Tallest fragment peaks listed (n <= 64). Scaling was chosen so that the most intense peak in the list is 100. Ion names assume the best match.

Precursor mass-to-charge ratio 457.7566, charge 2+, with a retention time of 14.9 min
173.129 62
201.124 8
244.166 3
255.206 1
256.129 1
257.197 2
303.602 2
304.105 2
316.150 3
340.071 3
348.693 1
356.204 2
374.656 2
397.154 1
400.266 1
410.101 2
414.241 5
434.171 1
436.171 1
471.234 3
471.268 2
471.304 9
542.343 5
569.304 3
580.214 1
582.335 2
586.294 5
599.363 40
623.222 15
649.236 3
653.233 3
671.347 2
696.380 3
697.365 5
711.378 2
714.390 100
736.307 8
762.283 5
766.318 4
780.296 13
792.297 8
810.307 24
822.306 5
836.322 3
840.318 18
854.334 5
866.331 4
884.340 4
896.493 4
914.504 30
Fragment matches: [(244.166, "y2 +PK"), (400.266, "y3 +R"), (471.304, "y4 +A"), (542.343, "y5 +A"), (599.363, "y6 +G"), (714.390, "y7 +D"), (414.241, "y8++ +L"), (201.124, "b2 +SL"), (316.150, "b3 +D"), (671.347, "b7"), (582.335, "y6-NH3"), (696.380, "y7-H2O"), (697.365, "y7-NH3"), (348.693, "y7-H2O++"), (173.129, "a2"), (914.504, "parent"), (356.204, "internal-GAAR")]
Candidates:
#1 SLDGAARPK [firm]
PTMs: none
Calculated monoisotopic mass: 913.4981 Da
Share of listed intensity explained: 64%
Protein: Transcription factor Sp6 (SP6, Q3SY56)
Species: Homo sapiens
Neutral mass: 913.499 Da

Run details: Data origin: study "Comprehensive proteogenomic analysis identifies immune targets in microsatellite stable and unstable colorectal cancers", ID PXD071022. The sample was obtained from Homo sapiens. Conditions of this sample: material: primary tumor tissue (colon); clinical group: gastrointestinal stromal tumor; extract: HLA class I peptides (W6/32 immunoprecipitation). Measurement was carried out with no protease digestion. Run on Orbitrap Ascend.